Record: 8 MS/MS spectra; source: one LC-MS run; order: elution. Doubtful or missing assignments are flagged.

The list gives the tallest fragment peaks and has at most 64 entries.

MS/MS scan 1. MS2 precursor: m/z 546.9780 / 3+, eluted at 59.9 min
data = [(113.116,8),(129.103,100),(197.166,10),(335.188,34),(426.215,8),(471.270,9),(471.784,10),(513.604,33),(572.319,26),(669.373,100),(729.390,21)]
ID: KIEQTEKLPGDRPK
Reliability: tentative
Fragment assignments:
572.319: y5
669.373: y6 +P
335.188: y6++
729.390: b6
129.103: y1-H2O

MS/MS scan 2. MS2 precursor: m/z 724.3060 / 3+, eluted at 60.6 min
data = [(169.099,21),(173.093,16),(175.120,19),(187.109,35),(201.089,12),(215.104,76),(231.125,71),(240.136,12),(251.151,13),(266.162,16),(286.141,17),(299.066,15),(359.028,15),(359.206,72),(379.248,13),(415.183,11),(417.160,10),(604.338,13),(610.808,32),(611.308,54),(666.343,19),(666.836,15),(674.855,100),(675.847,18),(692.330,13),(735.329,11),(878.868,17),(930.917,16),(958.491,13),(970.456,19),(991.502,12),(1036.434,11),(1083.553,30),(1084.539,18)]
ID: VDAETAQESDS(ph)PQEAEKEK
Reliability: leaning
Close rivals: VDAETAQES(ph)DSPQEAEKEK, doubtful
Fragment assignments (top candidate):
604.338: y5
958.491: y8 +PQE
878.868: y15++
1036.434: y18++ +DAE
215.104: b2 +VD
286.141: b3 +A
415.183: b4 +E
187.109: a2

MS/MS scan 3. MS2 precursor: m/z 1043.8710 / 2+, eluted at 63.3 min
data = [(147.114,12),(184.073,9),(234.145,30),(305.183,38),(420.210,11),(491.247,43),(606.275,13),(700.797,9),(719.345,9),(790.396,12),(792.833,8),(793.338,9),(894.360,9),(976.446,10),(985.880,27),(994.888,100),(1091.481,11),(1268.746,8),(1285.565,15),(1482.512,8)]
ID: SDSDS(ph)DDGHDDAALDADASK
Reliability: tentative
Close rivals: SDS(ph)DSDDGHDDAALDADASK, doubtful; S(ph)DSDSDDGHDDAALDADASK, doubtful
Fragment assignments (top candidate):
147.114: y1 +K
234.145: y2 +S
305.183: y3 +A
420.210: y4 +D
491.247: y5 +A
606.275: y6 +D
719.345: y7 +L
790.396: y8 +A
976.446: y10 +DA
1091.481: y11 +D
1285.565: y13 +GH
700.797: y14++ +D
792.833: y16-H3PO4++
994.888: precursor-H3PO4++
793.338: y16-H3PO4++ isotope

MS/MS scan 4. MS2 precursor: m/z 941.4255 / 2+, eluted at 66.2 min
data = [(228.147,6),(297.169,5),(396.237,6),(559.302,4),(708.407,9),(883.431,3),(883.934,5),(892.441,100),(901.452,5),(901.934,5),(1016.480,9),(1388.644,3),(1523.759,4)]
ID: RAS(ph)VSLGDEQAEQQQR
Reliability: fairly confident
Monoisotopic mass: 1880.8378 Da | Intensity explained: 81% | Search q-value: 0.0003
Fragment assignments:
559.302: y4
1016.480: y8
1388.644: y12
228.147: b2 +RA
297.169: b3-H3PO4
396.237: b4-H3PO4
892.441: precursor-H3PO4++

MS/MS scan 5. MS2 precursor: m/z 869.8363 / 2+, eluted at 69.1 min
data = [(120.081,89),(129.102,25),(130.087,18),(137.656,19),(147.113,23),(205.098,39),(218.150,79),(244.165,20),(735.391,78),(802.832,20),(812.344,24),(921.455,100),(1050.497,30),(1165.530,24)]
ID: FGS(ph)SDDEGETETSVAK
Reliability: tentative
Close rivals: FGSS(ph)DDEGETETSVAK, doubtful
Fragment assignments (top candidate):
147.113: y1 +K
218.150: y2 +A
735.391: y7
921.455: y9 +GE
1050.497: y10 +E
1165.530: y11 +D
205.098: b2 +FG
129.102: y1-H2O
130.087: y1-NH3
120.081: F immonium

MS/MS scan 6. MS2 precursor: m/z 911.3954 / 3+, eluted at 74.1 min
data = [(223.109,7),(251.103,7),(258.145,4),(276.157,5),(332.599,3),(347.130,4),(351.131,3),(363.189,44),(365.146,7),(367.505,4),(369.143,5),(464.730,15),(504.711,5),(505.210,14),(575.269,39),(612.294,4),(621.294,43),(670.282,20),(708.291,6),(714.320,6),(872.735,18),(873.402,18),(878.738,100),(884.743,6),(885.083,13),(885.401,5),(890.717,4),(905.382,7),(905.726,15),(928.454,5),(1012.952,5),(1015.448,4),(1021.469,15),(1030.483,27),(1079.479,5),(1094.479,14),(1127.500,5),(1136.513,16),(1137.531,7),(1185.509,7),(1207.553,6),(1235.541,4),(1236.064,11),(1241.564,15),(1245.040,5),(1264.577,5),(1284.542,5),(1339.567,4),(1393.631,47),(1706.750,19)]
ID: YSNLDDRTELGEPTDQRS(ph)PDSEK
Reliability: confident
Monoisotopic mass: 2731.1610 Da | Intensity explained: 83% | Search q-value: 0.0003
Fragment assignments:
276.157: y2 +EK
363.189: y3 +S
575.269: y5 +PD
1339.567: y11
670.282: y11++
1012.952: y17++
1241.564: y21++
251.103: b2 +YS
365.146: b3 +N
708.291: b6 +LDD
1094.479: b9 +RTE
1207.553: b10 +L
1264.577: b11 +G
1393.631: b12 +E
1706.750: b15 +PTD
1079.479: b18++ +QRS(ph)
1185.509: b20++ +PD
258.145: y2-H2O
928.454: y8-H3PO4
464.730: y8-H3PO4++
504.711: y8-H2O++
505.210: y8-NH3++
621.294: y11-H3PO4++
714.320: y13-H3PO4++
1021.469: y18-H3PO4++
1236.064: y22-H3PO4++
347.130: b3-H2O
1030.483: b18-H3PO4++
1136.513: b20-H3PO4++
1284.542: b22-H2O++
223.109: a2
878.738: precursor-H3PO4+++
905.382: precursor-H2O+++
905.726: precursor-NH3+++

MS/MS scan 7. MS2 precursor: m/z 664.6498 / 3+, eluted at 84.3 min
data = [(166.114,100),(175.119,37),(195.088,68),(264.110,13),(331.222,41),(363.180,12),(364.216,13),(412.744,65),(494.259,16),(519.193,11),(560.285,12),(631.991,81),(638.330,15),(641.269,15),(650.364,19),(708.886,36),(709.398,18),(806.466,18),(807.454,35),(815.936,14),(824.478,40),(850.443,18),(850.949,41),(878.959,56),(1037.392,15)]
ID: HGS(ph)VDYSQTLPPAIDRR
Reliability: confident
Monoisotopic mass: 1990.9262 Da | Intensity explained: 88% | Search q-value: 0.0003
Fragment assignments:
175.119: y1 +R
331.222: y2 +R
166.114: y2++
364.216: y6++
824.478: y7 +P
412.744: y7++
708.886: y12++
815.936: y14++ +VD
195.088: b2 +HG
806.466: y7-H2O
807.454: y7-NH3
850.443: y15-H3PO4++
878.959: y16-H3PO4++
264.110: b3-H3PO4
363.180: b4-H3PO4
641.269: b6-H3PO4
519.193: b9-H2O++
631.991: precursor-H3PO4+++
494.259: internal PPAID
650.364: internal PPAIDR

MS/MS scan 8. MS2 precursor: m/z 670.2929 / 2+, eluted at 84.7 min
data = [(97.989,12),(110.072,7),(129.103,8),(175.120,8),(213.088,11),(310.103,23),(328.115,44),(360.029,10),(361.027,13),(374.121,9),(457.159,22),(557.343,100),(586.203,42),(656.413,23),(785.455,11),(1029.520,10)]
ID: (ac)-S(ph)TDEEVPLATR
Reliability: tentative
Close rivals: (ac)-ST(ph)DEEVPLATR, tentative
Fragment assignments (top candidate):
175.120: y1 +R
557.343: y5
656.413: y6 +V
785.455: y7 +E
1029.520: y9 +DE
213.088: b2-H3PO4
328.115: b3-H3PO4
457.159: b4-H3PO4
586.203: b5-H3PO4
374.121: internal DEE

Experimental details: Sample from Caenorhabditis elegans. The study asks how C. elegans encodes a learned salt concentration, and seeks neuronal targets of the kinase PKC-1. Neuron-specific proteins were biotinylated by pan-neuronal TurboID and enriched with streptavidin. Total and phosphopeptide profiles were then compared between pkc-1 loss-of-function mutants and worms expressing gain-of-function pkc-1 pan-neuronally, in triplicate. Young adult worms sonicated in PTS buffer; biotinylated proteins enriched on streptavidin agarose; reduced, alkylated, trypsin digested, detergent removed, C18 desalted. Recorded for this sample: material: whole animals, neuronal proteins labelled by TurboID; genotype: pan-neuronal pkc-1(A160E) gain of function; pan-neuronal TurboID; time: young adult; extract: streptavidin-enriched proteins, phosphopeptides. enzyme=trypsin. These are HCD spectra acquired on Q Exactive HF.